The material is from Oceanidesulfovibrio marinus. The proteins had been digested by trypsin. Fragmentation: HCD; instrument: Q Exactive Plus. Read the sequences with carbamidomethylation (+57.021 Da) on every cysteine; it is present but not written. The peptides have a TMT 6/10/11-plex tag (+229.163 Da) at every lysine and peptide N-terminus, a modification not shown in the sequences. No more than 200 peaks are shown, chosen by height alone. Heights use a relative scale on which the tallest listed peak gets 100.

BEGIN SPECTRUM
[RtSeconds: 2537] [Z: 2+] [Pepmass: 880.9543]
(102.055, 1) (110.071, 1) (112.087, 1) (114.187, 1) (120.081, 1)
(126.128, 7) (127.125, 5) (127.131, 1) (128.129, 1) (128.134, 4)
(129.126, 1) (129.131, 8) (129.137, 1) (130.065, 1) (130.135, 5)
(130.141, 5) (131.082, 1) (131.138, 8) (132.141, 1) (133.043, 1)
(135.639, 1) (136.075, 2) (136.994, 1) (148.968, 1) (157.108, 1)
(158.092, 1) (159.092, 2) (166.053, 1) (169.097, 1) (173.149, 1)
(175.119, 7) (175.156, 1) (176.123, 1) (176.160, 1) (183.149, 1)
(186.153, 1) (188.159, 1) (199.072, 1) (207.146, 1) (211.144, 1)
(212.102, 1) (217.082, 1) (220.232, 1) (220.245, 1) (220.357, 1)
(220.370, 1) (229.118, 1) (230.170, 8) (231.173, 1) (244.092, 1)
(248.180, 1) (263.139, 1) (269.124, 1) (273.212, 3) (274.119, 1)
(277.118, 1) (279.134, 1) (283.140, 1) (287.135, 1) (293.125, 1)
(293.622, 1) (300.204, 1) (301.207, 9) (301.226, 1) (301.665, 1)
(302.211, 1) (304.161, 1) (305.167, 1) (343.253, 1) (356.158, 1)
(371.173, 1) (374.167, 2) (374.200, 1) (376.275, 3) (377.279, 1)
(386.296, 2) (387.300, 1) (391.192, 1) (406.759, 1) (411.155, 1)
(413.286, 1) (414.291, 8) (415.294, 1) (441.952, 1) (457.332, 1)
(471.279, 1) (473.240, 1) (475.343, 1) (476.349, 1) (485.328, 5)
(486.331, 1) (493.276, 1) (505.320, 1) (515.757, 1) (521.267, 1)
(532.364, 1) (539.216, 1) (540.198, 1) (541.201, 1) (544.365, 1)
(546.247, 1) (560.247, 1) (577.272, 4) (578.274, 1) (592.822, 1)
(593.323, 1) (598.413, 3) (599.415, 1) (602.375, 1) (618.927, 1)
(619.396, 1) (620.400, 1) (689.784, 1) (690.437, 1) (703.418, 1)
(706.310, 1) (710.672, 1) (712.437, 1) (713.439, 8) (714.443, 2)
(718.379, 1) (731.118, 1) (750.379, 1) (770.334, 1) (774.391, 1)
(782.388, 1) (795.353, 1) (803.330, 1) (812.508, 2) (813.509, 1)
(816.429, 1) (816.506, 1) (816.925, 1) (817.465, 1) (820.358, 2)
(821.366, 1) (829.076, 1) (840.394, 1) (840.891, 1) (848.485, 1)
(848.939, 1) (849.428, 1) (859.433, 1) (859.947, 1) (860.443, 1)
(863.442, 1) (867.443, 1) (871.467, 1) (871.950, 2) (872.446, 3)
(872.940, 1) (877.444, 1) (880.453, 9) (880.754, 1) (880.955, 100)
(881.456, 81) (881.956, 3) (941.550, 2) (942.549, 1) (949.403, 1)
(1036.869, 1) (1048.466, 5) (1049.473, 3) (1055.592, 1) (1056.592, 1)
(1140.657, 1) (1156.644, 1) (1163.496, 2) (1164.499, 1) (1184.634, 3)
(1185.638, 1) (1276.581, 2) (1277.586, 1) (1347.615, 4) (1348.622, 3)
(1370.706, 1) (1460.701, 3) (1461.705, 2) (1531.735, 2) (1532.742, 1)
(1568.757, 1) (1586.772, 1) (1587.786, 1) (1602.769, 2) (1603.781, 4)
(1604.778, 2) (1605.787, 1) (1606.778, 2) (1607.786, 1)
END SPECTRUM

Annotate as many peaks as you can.
175.119 y1, 304.161 y2, 391.192 y3, 577.272 y4, 706.310 y5, 820.358 y6, 949.403 y7, 1048.466 y8, 1163.496 y9, 1276.581 y10, 1347.615 y11, 1460.701 y12, 301.207 b1, 414.291 b2, 485.328 b3, 598.413 b4, 713.439 b5, 812.508 b6, 941.550 b7, 1055.592 b8, 1184.634 b9, 1370.706 b10, 157.108 y1-H2O, 158.092 y1-NH3, 287.135 y2-NH3, 374.167 y3-NH3, 560.247 y4-NH3, 803.330 y6-NH3, 273.212 a1, 386.296 a2, 457.332 a3, 1156.644 a9, 871.950 prec-H2O^2+, 872.446 prec-NH3^2+, 880.955 prec^2+, 199.072 int. SE-H2O, 217.082 int. SE, 229.118 int. LD, 244.092 int. EN, 274.119 int. WS, 102.055 imm. E, 112.087 imm. R-NH3, 159.092 imm. W, 230.170 whole tag, 126.128 reporter, 127.125 reporter, 127.131 reporter, 128.129 reporter, 128.134 reporter, 129.126 reporter, 129.131 reporter, 129.137 reporter, 130.135 reporter, 130.141 reporter, 131.138 reporter, 132.141 reporter iso1, 176.123 y1 iso1, 231.173 whole tag iso1, 302.211 b1 iso1, 387.300 a2 iso1, 415.294 b2 iso1, 486.331 b3 iso1, 578.274 y4 iso1, 599.415 b4 iso1, 714.443 b5 iso1, 813.509 b6 iso1, 821.366 y6 iso1, 872.940 prec-NH3^2+ iso1, 881.456 prec^2+ iso1, 881.956 prec^2+ iso2, 942.549 b7 iso1, 1049.473 y8 iso1, 1056.592 b8 iso1, 1164.499 y9 iso1, 1185.638 b9 iso1, 1277.586 y10 iso1, 1348.622 y11 iso1, 1461.705 y12 iso1

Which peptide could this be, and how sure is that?
AIALDVENEWSER
Confidence: 99%

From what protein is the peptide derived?
DUF2207 domain-containing protein (DQK91_17735, A0A6P1ZFX4), residues 562 to 574.

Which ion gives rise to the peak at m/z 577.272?
m/z 577.272 is due to y4, that is, the last 4 residues (WSER), charge 1+.